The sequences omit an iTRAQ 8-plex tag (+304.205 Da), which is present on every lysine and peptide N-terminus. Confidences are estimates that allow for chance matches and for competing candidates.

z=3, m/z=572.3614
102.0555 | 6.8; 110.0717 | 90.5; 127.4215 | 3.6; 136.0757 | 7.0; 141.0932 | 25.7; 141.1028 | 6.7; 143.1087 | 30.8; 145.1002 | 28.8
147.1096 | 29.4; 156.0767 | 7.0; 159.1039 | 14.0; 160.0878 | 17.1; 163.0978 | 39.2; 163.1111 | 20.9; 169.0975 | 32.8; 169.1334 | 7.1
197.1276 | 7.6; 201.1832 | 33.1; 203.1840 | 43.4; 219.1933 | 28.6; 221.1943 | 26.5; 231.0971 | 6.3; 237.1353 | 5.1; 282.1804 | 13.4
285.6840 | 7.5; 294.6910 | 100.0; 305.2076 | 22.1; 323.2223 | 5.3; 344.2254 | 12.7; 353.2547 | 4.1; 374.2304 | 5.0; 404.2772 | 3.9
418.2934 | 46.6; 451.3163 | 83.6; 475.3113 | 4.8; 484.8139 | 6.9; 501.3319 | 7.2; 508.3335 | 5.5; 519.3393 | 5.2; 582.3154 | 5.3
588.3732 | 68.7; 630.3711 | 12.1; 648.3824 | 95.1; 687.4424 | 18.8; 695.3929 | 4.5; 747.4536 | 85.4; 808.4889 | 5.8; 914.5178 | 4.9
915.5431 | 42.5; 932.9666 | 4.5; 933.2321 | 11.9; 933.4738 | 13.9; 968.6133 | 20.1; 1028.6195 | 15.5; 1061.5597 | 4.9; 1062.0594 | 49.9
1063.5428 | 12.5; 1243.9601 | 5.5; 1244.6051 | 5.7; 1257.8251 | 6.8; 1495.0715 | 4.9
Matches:
#1 LTEVPALVHK | near certain
Molecular formula: C65[13C]14H135N19[15N]2O20; Calculated monoisotopic mass: 1714.0603 Da; Precursor mass error: +1.2 ppm; Explained intensity: 59%; Precursor neutral mass: 1714.062 Da; Order not shown by the fragments: P5-A6
Peak assignments:
102.0555: imm E
110.0717: imm H
141.1028: internal PA-CO
169.0975: internal PA
169.1334: internal VP-CO
197.1276: internal VP
231.0971: internal TE
237.1353: internal VH
282.1804: internal PAL
294.6910: y2^2+
344.2254: y3^2+
418.2934: b1
451.3163: y1
484.8139: y6^2+
501.3319: b2-H2O
519.3393: b2
588.3732: y2
630.3711: b3-H2O
648.3824: b3
687.4424: y3
747.4536: b4
915.5431: b6
968.6133: y6
1028.6195: b7

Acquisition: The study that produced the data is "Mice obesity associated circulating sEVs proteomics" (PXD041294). The proteins underwent trypsin digestion. The instrument was Q Exactive.